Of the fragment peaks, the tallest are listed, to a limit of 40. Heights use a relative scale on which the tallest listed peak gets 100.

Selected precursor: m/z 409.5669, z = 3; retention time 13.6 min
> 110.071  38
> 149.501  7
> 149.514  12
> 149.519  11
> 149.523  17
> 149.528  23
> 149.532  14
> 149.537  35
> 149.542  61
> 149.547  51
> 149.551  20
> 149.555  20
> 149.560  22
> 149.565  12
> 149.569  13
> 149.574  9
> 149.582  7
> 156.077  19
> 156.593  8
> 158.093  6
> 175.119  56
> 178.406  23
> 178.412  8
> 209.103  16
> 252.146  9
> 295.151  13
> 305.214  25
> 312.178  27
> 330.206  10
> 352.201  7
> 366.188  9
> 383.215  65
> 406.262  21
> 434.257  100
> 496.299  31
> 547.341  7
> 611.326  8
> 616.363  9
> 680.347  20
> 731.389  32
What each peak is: y1+ (175.119); y2+ (312.178); y2++ (156.593); y3+ (383.215); y4+ (496.299); y5+ (611.326); y6+ (680.347); b1+ (434.257); b2+ (547.341); b3+ (616.363); b4+ (731.389); y1-NH3+ (158.093); y2-NH3+ (295.151); y3-NH3+ (366.188); a1+ (406.262); int(AH) (209.103); immonium H (110.071); tag ion (305.214)
Assignment: (+304.21)-ELS(-18.01)DIAHR
Match confidence: 80%
Also possible: (+304.21)-ELSD(-18.01)IAHR, probability 10%
Same sequence; the site is what is uncertain.
Taxon: Homo sapiens

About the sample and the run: Sample from Homo sapiens. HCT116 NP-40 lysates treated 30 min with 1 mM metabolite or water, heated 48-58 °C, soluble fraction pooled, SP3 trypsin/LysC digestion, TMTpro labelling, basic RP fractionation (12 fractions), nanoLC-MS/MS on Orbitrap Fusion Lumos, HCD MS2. Experimental condition: strain: HCT116; material: cell lysate; extract: soluble fraction after 48-58 °C heat gradient; multiplexed treatments: water control, O-acetyl-ADP-ribose, ADP-ribose, nicotinamide, NAD, AMP (1 mM each). Proteins were proteolysed with trypsin. Fragmentation: HCD; instrument: Orbitrap Fusion Lumos.